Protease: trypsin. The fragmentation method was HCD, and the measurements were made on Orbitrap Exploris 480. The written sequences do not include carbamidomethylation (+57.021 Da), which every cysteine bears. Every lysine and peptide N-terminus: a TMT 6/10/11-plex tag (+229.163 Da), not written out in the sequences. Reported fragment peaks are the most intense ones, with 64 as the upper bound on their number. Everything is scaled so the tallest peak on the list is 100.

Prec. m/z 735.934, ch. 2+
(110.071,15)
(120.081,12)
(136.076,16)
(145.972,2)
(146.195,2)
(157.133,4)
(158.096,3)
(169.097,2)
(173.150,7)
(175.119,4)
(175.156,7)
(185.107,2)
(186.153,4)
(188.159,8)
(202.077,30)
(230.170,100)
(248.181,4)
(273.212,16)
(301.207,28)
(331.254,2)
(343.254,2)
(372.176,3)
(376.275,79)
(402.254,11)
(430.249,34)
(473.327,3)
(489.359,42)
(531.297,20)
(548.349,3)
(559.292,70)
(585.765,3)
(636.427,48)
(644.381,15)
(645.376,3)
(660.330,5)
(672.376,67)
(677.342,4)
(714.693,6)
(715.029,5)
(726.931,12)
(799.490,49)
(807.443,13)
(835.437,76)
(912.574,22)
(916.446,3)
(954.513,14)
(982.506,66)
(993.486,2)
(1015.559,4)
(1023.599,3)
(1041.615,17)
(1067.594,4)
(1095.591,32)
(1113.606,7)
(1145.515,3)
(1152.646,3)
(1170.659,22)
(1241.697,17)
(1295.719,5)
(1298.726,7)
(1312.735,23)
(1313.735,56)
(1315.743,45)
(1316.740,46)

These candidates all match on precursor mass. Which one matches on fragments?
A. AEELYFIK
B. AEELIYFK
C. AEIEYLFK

A = AEELYFIK.

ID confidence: 99%
Fragment ions: 376.275 -> y1 | 489.359 -> y2 | 636.427 -> y3 | 799.490 -> y4 | 912.574 -> y5 | 1041.615 -> y6 | 1170.659 -> y7 | 301.207 -> b1 | 430.249 -> b2 | 559.292 -> b3 | 672.376 -> b4 | 835.437 -> b5 | 982.506 -> b6 | 1095.591 -> b7 | 1023.599 -> y6-18 | 1152.646 -> y7-18 | 273.212 -> a1 | 402.254 -> a2 | 531.297 -> a3 | 644.381 -> a4 | 807.443 -> a5 | 954.513 -> a6 | 1067.594 -> a7 | 726.931 -> parent-18^2 | 372.176 -> EEL internal | 120.081 -> F immonium | 136.076 -> Y immonium | 230.170 -> cleaved tag